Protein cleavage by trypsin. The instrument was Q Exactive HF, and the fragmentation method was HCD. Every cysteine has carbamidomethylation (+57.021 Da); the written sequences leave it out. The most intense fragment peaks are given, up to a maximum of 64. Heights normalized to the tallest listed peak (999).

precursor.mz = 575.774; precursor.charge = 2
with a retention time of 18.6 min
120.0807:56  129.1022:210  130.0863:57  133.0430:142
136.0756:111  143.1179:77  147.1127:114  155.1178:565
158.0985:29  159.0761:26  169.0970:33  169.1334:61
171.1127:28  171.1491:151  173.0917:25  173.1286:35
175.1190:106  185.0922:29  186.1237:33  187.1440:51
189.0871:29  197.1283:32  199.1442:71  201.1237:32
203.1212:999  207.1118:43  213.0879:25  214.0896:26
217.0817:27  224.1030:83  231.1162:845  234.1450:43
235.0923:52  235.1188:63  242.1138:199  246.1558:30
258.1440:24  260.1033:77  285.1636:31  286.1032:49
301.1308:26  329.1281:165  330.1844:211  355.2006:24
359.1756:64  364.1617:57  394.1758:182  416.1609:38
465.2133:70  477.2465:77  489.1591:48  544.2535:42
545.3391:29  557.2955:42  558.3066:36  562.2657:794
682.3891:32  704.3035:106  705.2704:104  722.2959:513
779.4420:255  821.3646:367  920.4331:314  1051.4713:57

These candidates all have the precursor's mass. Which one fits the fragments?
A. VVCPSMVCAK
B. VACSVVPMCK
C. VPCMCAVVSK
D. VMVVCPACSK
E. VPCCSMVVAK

D fits best. The counts of b and y ions that match are 5 for A, 3 for B, 4 for C, 11 for D and 3 for E.

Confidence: 99%
Fragment annotation:
- 147.1127: y(1)+
- 234.1450: y(2)+
- 394.1758: y(3)+
- 465.2133: y(4)+
- 562.2657: y(5)+
- 722.2959: y(6)+
- 821.3646: y(7)+
- 920.4331: y(8)+
- 1051.4713: y(9)+
- 231.1162: b(2)+
- 330.1844: b(3)+
- 129.1022: y(1)-H2O+
- 130.0863: y(1)-NH3+
- 544.2535: y(5)-H2O+
- 705.2704: y(6)-NH3+
- 203.1212: a(2)+
- 169.0970: int(PA)
- 171.1491: int(VV-CO)
- 199.1442: int(VV)
- 329.1281: int(CPA)
- 359.1756: int(VVC)
- 416.1609: int(PACS)
- 489.1591: int(CPAC)
- 133.0430: immonium C(cam)